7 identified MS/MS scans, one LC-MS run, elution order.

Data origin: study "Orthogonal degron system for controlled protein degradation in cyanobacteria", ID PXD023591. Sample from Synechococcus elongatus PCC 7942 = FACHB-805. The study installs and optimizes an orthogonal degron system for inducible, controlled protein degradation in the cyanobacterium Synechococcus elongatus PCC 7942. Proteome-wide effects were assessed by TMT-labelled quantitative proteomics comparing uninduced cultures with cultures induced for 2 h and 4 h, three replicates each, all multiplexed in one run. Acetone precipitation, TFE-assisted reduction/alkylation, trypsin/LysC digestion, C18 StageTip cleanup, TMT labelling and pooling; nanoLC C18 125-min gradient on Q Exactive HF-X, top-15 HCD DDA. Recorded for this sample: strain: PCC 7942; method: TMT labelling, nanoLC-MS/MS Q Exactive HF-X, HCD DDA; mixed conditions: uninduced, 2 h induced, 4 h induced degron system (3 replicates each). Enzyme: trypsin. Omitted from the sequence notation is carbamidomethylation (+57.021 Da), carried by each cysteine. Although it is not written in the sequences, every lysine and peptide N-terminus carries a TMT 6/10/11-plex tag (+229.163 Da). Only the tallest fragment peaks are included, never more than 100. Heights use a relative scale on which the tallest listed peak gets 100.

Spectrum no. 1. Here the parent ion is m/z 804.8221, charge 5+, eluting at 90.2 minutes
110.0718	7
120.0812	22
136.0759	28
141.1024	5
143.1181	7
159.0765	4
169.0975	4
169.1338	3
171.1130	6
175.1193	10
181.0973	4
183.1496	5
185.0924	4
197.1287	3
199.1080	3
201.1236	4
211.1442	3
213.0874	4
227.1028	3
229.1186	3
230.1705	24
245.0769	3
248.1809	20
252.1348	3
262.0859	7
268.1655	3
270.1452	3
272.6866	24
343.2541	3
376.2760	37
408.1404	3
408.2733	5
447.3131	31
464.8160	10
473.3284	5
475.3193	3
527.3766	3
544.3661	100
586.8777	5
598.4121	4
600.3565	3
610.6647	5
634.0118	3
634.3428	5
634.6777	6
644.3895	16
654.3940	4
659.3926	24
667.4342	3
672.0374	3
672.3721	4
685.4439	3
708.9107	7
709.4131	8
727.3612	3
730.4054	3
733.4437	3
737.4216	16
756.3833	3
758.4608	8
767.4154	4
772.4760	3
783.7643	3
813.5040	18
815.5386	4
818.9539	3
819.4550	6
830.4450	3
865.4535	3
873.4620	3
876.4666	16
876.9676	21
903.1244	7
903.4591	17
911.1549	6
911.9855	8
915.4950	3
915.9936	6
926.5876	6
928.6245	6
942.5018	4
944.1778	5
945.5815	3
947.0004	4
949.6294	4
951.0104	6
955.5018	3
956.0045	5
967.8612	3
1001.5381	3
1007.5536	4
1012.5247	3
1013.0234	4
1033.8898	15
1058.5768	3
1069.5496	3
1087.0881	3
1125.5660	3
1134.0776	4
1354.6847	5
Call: VKELPFDEGYDASNNQFVNM(ox)FTAGIVDPAK
Probability: 99%
Precursor mass error: +3.6 ppm
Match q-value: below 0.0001
Matched peaks:
  376.2760 y1
  447.3131 y2
  544.3661 y3
  272.6866 y3²⁺
  659.3926 y4
  758.4608 y5
  815.5386 b3
  408.2733 b3²⁺
  928.6245 b4
  464.8160 b4²⁺
  586.8777 b6²⁺
  644.3895 b7²⁺
  708.9107 b8²⁺
  737.4216 b9²⁺
  818.9539 b10²⁺
  876.4666 b11²⁺
  911.9855 b12²⁺
  955.5018 b13²⁺
  1012.5247 b14²⁺
  1069.5496 b15²⁺
  141.1024 PA-CO internal
  143.1181 GI-CO internal
  159.0765 AS internal
  169.0975 PA internal
  171.1130 GI internal
  183.1496 LP-CO internal
  185.0924 DP-CO internal
  211.1442 LP internal
  213.0874 DP internal
  245.0769 DE internal
  262.0859 NM(ox) internal
  120.0812 imm(F)
  136.0759 imm(Y)
  230.1705 intact tag
  709.4131 b8²⁺ 13C
  819.4550 b10²⁺ 13C
  876.9676 b11²⁺ 13C
  956.0045 b13²⁺ 13C
  1013.0234 b14²⁺ 13C

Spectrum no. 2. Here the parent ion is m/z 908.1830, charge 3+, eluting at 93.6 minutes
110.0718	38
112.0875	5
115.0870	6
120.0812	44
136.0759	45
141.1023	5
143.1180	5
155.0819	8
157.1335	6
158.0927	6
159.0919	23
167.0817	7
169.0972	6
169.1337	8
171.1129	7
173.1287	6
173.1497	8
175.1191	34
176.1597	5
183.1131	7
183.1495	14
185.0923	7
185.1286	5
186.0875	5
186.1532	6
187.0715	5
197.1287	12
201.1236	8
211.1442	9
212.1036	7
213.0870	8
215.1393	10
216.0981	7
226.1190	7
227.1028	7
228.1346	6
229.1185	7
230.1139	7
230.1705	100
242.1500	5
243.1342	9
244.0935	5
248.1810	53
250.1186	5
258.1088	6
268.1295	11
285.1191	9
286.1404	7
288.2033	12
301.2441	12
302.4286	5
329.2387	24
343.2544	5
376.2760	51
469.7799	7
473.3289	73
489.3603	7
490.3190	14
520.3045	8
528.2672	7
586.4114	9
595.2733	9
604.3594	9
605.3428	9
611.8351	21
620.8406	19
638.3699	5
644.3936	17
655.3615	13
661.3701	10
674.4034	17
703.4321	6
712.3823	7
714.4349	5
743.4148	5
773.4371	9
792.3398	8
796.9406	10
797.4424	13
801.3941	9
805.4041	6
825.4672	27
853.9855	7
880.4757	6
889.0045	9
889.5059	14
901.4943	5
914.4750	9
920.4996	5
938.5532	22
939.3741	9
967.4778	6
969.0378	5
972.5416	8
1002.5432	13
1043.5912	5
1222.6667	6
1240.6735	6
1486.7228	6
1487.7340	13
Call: VPNNGIITNSVVALVTQEGNPK
Probability: 90%
Precursor mass error: -5.8 ppm
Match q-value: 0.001
Matched peaks:
  376.2760 y1
  473.3289 y2
  644.3936 y4
  773.4371 y5
  901.4943 y6
  1002.5432 y7
  329.2387 b1
  1222.6667 b10-NH3
  301.2441 a1
  230.1705 intact tag

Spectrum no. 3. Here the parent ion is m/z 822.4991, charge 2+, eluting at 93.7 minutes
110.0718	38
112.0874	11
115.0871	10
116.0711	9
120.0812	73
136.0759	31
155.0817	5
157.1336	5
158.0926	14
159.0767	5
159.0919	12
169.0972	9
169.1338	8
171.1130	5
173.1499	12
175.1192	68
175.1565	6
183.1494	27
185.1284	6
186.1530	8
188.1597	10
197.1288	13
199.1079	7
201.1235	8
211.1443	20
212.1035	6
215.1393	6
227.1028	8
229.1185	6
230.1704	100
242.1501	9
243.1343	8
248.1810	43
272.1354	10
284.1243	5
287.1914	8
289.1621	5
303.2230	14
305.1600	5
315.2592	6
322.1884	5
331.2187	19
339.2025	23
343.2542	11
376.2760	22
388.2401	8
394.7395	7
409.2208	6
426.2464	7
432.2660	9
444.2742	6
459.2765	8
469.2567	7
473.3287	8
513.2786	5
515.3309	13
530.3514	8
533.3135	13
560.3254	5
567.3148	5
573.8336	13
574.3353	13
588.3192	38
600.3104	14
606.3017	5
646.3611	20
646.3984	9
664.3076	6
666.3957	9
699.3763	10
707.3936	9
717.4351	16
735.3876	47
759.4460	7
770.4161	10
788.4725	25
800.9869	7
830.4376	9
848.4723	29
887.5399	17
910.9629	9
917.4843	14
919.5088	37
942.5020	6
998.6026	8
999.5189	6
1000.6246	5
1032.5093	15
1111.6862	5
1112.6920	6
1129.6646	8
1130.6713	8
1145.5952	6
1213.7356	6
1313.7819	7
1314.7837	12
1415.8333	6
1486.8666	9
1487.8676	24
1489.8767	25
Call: TTTLAAVIELINR
Probability: 99%
Precursor mass error: +1.0 ppm
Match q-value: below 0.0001
Matched peaks:
  175.1192 y1
  289.1621 y2
  515.3309 y4
  998.6026 y9
  1111.6862 y10
  1313.7819 y12
  331.2187 b1
  432.2660 b2
  533.3135 b3
  646.3984 b4
  717.4351 b5
  788.4725 b6
  887.5399 b7
  1000.6246 b8
  1129.6646 b9
  158.0926 y1-NH3
  272.1354 y2-NH3
  303.2230 a1
  112.0874 imm(R-NH3)
  230.1704 intact tag
  1112.6920 y10 13C
  1130.6713 b9 13C

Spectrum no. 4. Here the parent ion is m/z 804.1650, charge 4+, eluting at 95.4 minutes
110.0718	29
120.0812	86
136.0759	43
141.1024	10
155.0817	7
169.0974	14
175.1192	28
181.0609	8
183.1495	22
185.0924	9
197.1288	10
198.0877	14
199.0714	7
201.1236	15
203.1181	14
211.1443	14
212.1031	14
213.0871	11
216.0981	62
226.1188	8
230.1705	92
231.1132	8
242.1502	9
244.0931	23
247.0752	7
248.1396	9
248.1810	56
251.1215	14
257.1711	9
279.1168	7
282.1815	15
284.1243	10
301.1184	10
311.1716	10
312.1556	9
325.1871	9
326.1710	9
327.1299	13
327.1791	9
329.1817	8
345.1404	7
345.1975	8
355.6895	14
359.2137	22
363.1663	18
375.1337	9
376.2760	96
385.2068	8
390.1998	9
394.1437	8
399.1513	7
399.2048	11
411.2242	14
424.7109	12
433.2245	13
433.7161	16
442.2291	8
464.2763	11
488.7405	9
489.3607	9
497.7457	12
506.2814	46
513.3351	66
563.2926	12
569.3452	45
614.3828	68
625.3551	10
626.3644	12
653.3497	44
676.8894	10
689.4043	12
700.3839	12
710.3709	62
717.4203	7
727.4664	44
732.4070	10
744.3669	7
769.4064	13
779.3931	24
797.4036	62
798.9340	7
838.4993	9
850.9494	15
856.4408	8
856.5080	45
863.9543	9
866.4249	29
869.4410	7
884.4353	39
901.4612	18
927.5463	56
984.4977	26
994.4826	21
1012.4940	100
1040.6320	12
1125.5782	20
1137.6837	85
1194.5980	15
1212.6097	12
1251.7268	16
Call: EFFGSSQLSQFMDQTNPLAELTHK
Probability: 99%
Precursor mass error: +2.8 ppm
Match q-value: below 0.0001
Matched peaks:
  376.2760 y1
  513.3351 y2
  257.1711 y2²⁺
  614.3828 y3
  727.4664 y4
  856.5080 y5
  927.5463 y6
  464.2763 y6²⁺
  1040.6320 y7
  1137.6837 y8
  569.3452 y8²⁺
  1251.7268 y9
  626.3644 y9²⁺
  676.8894 y10²⁺
  863.9543 y13²⁺
  359.2137 b1
  506.2814 b2
  653.3497 b3
  710.3709 b4
  797.4036 b5
  884.4353 b6
  1012.4940 b7
  1125.5782 b8
  1212.6097 b9
  838.4993 y5-H2O
  732.4070 y11-NH3²⁺
  779.3931 b5-H2O
  866.4249 b6-H2O
  994.4826 b7-H2O
  1194.5980 b9-H2O
  625.3551 a3
  769.4064 a5
  856.4408 a6
  984.4977 a7
  183.1495 PL-CO internal
  198.0877 SQ-H2O internal
  201.1236 LS internal
  211.1443 PL internal
  212.1031 NP internal
  216.0981 SQ internal
  242.1502 QL internal
  244.0931 DQ internal
  247.0752 MD internal
  251.1215 FM-CO internal
  279.1168 FM internal
  282.1815 PLA internal
  311.1716 SQL-H2O internal
  325.1871 NPL internal
  327.1299 DQT-H2O internal
  329.1817 SQL internal
  345.1404 DQT internal
  363.1663 SQF internal
  375.1337 MDQ internal
  394.1437 FMD internal
  411.2242 PLAE internal
  110.0718 imm(H)
  120.0812 imm(F)
  230.1705 intact tag

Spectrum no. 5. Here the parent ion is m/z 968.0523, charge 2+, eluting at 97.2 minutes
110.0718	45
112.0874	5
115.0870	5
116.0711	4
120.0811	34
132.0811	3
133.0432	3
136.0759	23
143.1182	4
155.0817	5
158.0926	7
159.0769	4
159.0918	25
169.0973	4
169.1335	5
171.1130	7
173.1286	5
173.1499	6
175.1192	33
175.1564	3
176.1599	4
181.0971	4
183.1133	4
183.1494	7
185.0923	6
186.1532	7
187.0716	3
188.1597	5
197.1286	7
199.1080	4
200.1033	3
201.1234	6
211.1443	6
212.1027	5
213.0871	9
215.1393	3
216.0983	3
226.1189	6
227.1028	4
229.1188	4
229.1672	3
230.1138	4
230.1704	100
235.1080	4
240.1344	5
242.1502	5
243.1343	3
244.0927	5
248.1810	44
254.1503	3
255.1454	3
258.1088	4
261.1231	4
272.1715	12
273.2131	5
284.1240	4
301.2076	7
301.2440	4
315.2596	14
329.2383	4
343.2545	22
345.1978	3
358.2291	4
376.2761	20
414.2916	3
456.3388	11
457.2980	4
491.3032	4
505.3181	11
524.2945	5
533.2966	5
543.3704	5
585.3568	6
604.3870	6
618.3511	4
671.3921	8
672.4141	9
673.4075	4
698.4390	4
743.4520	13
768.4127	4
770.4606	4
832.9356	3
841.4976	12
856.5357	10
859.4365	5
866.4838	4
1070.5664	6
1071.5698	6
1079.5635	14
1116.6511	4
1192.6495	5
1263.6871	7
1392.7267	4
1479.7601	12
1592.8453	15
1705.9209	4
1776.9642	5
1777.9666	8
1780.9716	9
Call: ILSEALPYLQQFAGR
Probability: 99%
Precursor mass error: +3.7 ppm
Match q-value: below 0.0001
Matched peaks:
  175.1192 y1
  1079.5635 y9
  1192.6495 y10
  1263.6871 y11
  1392.7267 y12
  1479.7601 y13
  1592.8453 y14
  343.2545 b1
  456.3388 b2
  543.3704 b3
  672.4141 b4
  743.4520 b5
  856.5357 b6
  1116.6511 b8
  158.0926 y1-NH3
  315.2596 a1
  112.0874 imm(R-NH3)
  120.0811 imm(F)
  136.0759 imm(Y)
  230.1704 intact tag

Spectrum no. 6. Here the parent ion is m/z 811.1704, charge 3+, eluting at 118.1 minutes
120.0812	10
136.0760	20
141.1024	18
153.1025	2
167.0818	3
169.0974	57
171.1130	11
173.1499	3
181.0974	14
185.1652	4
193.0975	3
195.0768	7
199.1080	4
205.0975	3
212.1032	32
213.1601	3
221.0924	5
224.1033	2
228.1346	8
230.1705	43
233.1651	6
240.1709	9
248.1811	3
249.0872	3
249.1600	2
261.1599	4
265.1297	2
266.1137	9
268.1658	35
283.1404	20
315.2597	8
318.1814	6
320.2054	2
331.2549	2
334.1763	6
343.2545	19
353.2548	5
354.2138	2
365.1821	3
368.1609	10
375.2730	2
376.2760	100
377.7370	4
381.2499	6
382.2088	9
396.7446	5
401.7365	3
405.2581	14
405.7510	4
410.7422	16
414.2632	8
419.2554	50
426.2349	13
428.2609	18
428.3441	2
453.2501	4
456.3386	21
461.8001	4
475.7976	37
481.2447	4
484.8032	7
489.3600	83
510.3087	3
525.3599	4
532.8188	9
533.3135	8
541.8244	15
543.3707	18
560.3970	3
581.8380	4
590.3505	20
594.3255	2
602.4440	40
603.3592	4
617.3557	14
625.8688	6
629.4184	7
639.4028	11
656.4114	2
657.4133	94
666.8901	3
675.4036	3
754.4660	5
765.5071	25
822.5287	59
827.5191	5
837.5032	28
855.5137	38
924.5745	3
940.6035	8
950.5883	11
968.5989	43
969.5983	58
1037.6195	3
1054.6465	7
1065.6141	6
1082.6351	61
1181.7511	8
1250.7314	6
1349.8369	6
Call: IISNPTLNPAVIFGYLLK
Probability: 90%
Precursor mass error: +9.8 ppm
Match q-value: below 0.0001
Matched peaks:
  376.2760 y1
  489.3600 y2
  602.4440 y3
  765.5071 y4
  822.5287 y5
  969.5983 y6
  1181.7511 y8
  1349.8369 y10
  343.2545 b1
  456.3386 b2
  543.3707 b3
  657.4133 b4
  754.4660 b5
  855.5137 b6
  968.5989 b7
  1082.6351 b8
  1250.7314 b10
  525.3599 b3-H2O
  639.4028 b4-H2O
  837.5032 b6-H2O
  950.5883 b7-H2O
  1065.6141 b8-NH3
  315.2597 a1
  428.3441 a2
  629.4184 a4
  827.5191 a6
  940.6035 a7
  1054.6465 a8
  141.1024 PA-CO internal
  169.0974 PA internal
  171.1130 AV internal
  181.0974 PT-H2O internal
  185.1652 VI-CO internal
  193.0975 GY-CO internal
  199.1080 PT internal
  205.0975 FG internal
  212.1032 NP internal
  213.1601 VI internal
  221.0924 GY internal
  228.1346 LN internal
  233.1651 IF-CO internal
  261.1599 IF internal
  268.1658 PAV internal
  283.1404 NPA internal
  318.1814 IFG internal
  334.1763 GYL internal
  368.1609 FGY internal
  381.2499 PAVI internal
  382.2088 NPAV internal
  426.2349 NPTL internal
  481.2447 IFGY internal
  594.3255 PTLNPA internal
  120.0812 imm(F)
  136.0760 imm(Y)
  230.1705 intact tag

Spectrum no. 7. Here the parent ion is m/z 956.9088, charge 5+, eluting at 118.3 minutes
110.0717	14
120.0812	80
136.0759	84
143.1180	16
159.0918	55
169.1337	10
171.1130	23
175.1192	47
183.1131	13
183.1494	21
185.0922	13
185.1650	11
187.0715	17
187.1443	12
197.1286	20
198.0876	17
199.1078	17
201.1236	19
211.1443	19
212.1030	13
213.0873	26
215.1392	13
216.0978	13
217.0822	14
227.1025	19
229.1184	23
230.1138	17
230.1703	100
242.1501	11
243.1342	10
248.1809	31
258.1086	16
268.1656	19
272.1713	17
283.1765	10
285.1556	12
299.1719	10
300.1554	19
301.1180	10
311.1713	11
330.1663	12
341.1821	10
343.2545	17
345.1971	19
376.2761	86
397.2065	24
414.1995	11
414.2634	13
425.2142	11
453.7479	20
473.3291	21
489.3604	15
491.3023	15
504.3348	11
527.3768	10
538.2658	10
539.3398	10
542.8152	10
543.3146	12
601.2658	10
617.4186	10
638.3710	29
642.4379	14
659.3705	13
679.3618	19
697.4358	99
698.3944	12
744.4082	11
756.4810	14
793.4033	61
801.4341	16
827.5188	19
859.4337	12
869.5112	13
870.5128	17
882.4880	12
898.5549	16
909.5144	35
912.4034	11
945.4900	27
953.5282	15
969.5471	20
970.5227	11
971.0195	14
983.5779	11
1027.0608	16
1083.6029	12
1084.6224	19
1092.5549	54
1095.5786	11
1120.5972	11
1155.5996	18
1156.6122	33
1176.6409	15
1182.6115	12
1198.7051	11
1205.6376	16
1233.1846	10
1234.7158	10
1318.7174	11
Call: TYANNIADLLTPESGAYYELWLDGEKVLSGEPDPAVLAAR
Probability: 90%
Precursor mass error: +8.1 ppm
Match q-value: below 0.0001
Matched peaks:
  175.1192 y1
  697.4358 y7
  909.5144 y9
  1095.5786 y11
  1182.6115 y12
  969.5471 y17²⁺
  1027.0608 y18²⁺
  1083.6029 y19²⁺
  1176.6409 y20²⁺
  1233.1846 y21²⁺
  679.3618 b4
  793.4033 b5
  1092.5549 b8
  1205.6376 b9
  1318.7174 b10
  198.0876 SGA-H2O internal
  216.0978 SGA internal
  268.1656 PAV internal
  299.1719 NIA internal
  300.1554 IAD internal
  414.1995 NIAD internal
  136.0759 imm(Y)
  159.0918 imm(W)
  230.1703 intact tag